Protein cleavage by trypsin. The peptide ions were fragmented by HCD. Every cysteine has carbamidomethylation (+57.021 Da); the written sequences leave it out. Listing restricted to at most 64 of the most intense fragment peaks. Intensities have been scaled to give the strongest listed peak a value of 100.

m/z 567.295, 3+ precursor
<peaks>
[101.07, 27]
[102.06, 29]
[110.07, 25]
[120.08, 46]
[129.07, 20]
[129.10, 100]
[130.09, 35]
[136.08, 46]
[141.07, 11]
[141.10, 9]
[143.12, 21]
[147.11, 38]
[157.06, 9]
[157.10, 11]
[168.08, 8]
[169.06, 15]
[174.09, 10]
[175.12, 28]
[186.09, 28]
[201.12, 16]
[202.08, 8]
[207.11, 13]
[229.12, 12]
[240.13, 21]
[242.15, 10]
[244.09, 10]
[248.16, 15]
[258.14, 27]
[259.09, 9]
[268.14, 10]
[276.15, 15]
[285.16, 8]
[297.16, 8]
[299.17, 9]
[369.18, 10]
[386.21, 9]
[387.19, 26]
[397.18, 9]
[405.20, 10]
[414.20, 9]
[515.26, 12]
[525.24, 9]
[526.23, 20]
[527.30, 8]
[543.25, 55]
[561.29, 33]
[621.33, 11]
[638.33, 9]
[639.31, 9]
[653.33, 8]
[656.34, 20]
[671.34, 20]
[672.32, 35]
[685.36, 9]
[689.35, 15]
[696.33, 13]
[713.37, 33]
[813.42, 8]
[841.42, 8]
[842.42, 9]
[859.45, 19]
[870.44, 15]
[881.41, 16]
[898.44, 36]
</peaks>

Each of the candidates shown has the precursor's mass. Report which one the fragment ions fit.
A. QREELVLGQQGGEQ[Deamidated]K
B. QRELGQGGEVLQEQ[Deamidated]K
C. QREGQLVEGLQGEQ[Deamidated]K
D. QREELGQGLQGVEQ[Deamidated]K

Answer: D
b and y ions matched to peaks: 8 for A, 6 for B, 5 for C and 13 for D.

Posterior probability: 90%
Fragment matches:
101.07 a1
102.06 Imm-E
129.10 y1-18
130.09 y1-17
147.11 y1
157.10 internal GV
186.09 internal GQ
201.12 internal VE-28
229.12 internal VE
242.15 internal LQ
258.14 y2-18
259.09 internal EE
268.14 b2-17
276.15 y2
285.16 b2
299.17 internal LGQ
387.19 y3-18
397.18 b3-17
405.20 y3
414.20 b3
515.26 a4
525.24 b4-18
526.23 b4-17
543.25 b4
561.29 y5
638.33 b5-18
639.31 b5-17
656.34 b5
671.34 y6-18
672.32 y6-17
685.36 a6
689.35 y6
696.33 b6-17
713.37 b6
813.42 a7
841.42 b7
842.42 y8-17
859.45 y8
870.44 a8
881.41 b8-17
898.44 b8